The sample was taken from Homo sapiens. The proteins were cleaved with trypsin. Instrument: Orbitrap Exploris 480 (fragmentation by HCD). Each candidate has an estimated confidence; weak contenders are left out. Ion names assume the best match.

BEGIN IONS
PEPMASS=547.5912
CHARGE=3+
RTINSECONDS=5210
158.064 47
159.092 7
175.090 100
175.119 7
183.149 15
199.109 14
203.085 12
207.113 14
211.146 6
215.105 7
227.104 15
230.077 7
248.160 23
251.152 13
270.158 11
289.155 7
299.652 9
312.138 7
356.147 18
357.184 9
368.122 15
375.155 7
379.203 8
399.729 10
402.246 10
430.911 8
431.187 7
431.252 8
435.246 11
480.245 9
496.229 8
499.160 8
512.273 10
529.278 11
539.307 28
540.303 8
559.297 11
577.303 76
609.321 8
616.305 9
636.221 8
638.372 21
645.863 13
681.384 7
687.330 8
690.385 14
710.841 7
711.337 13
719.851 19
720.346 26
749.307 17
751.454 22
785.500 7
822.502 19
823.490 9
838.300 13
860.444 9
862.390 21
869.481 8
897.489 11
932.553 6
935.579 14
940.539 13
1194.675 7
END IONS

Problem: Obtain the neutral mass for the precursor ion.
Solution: It comes to 1639.752 Da, via (m/z − 1.00728) × 3.

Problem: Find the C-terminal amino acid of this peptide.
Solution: Residue: lysine (K).

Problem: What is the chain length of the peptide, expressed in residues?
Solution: The peptide has 14 residues.

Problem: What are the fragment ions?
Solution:
a2	175.09
y5	577.30
y2	248.16
y12^2	719.85
int. DDH	368.12
y6	690.39
y8	940.54
y12-NH3^2	711.34
b7	838.30
b2	203.09
y5-H2O	559.30
y7^2	402.25
y4	480.25
int. DDHM	499.16
y3	379.20
y5^2	289.16
y12-H2O^2	710.84

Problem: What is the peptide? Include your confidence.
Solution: CVDDHMHLIPTMTK
Conf.: 99%

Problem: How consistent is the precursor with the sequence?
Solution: The calculated m/z equals 547.5913; accordingly, the error equals -0.2 ppm.

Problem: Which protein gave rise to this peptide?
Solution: Protein FAM136A (FAM136A, Q96C01), residues 114 to 127.

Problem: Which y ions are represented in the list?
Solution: y2, y3, y4, y5, y6, y7, y8 and y12.

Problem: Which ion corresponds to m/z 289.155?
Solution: The peak at m/z 289.155 belongs to y5^2, i.e. the last 5 residues (PTMTK), charge 2+.